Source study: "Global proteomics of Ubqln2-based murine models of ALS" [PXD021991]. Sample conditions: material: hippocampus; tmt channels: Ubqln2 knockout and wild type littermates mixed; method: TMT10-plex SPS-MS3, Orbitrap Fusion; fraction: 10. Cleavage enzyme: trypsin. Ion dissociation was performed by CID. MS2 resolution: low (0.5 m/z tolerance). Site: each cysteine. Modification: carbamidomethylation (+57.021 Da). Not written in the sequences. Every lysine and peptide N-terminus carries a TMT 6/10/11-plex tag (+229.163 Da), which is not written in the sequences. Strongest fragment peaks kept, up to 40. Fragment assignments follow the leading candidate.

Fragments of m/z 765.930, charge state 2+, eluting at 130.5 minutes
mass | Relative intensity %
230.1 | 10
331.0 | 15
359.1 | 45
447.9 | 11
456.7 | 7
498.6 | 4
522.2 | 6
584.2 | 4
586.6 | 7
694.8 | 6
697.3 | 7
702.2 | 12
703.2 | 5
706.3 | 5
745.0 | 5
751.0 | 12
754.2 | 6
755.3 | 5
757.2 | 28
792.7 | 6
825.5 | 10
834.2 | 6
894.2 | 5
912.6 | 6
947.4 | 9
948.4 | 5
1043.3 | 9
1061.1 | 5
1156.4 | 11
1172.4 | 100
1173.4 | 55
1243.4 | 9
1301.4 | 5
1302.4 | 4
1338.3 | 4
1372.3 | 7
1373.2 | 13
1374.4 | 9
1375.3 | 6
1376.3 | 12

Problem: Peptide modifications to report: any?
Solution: None.

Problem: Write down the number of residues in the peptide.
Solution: It has 11 residues.

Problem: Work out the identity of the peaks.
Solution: 706.3 is y6; 834.2 is y7; 947.4 is y8; 1172.4 is y10; 586.6 is y10 2+; 359.1 is b1; 584.2 is b3; 697.3 is b4; 825.5 is b5; 1043.3 is b7; 1156.4 is b8; 1243.4 is b9; 894.2 is b6-H2O; 331.0 is a1; 948.4 is y8 M+1; 1173.4 is y10 M+1

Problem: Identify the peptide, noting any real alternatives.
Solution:
  EPQLQSMLSLR (very strong)

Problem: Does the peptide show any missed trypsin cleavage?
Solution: There are none.

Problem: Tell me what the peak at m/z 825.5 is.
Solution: What appears at m/z 825.5 is b5, namely the first 5 residues (EPQLQ), charge 1+.

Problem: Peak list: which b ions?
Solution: b1, b3, b4, b5, b7, b8 and b9.

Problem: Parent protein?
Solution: Protein TANC1 (TANC1, Q9C0D5, Homo sapiens), residues 545 to 555 (other genes whose proteins hold it: 1).